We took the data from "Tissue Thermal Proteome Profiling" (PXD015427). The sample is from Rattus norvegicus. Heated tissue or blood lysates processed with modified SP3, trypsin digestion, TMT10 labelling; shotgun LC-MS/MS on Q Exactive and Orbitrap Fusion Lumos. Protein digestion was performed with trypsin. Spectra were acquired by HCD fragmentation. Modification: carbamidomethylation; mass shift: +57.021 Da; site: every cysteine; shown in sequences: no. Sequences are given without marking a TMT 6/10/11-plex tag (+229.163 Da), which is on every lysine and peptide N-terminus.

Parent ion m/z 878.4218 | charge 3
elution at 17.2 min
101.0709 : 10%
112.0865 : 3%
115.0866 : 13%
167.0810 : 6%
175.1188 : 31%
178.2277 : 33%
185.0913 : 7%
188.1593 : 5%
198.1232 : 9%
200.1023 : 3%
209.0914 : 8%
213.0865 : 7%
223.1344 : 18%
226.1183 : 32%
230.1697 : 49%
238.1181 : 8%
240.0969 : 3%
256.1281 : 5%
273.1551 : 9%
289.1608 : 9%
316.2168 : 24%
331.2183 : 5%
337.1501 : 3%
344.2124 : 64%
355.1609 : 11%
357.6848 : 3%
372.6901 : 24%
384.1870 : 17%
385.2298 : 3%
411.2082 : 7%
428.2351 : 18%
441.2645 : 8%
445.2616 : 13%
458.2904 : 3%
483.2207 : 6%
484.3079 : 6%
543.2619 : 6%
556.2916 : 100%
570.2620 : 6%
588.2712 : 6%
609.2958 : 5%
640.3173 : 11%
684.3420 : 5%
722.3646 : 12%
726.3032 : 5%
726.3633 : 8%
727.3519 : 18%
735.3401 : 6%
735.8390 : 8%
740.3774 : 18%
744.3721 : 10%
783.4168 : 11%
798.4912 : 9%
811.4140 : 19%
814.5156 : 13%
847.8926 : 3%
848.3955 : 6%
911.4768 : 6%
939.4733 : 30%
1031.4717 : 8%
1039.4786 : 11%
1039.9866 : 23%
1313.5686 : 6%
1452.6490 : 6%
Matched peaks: {"y1": 175.1188, "y2": 331.2183, "y3": 445.2616, "y3^2+": 223.1344, "y6": 744.3721, "y6^2+": 372.6901, "y12^2+": 735.3401, "y14^2+": 847.8926, "y18^2+": 1039.4786, "b1": 344.2124, "b2": 441.2645, "b3": 556.2916, "b5": 740.3774, "b6": 811.4140, "b7": 939.4733, "y3-17": 428.2351, "y4-17": 543.2619, "y5-17": 640.3173, "y6-18": 726.3633, "y6-17": 727.3519, "y12-17": 1452.6490, "b5-18": 722.3646, "a1": 316.2168, "a6": 783.4168, "a7": 911.4768, "PS-18 internal": 167.0810, "PS internal": 185.0913, "QP-28 internal": 198.1232, "AQ internal": 200.1023, "PD internal": 213.0865, "QP internal": 226.1183, "PSA-18 internal": 238.1181, "PSA internal": 256.1281, "PQE-18 internal": 337.1501, "PQE internal": 355.1609, "PSAQ internal": 384.1870, "QPQE internal": 483.2207, "PSAQPQ internal": 609.2958, "PQEQQD internal": 726.3032, "immonium Q": 101.0709, "immonium R-17": 112.0865, "cleaved tag": 230.1697, "y12^2+ isotope": 735.8390, "y14^2+ isotope": 848.3955, "y18^2+ isotope": 1039.9866}
Interpretation: NPDPSAQPQPQEQQDSPDNRR
Probability correct: 99%
Other contenders: none close
Modified residues: only the fixed ones | Calculated mass: 2632.2429 Da | Protein: Serpin family F member 2 (Serpinf2, A0A8I6AQI7) | Organism: Rattus norvegicus | Observed mass: 2632.244 Da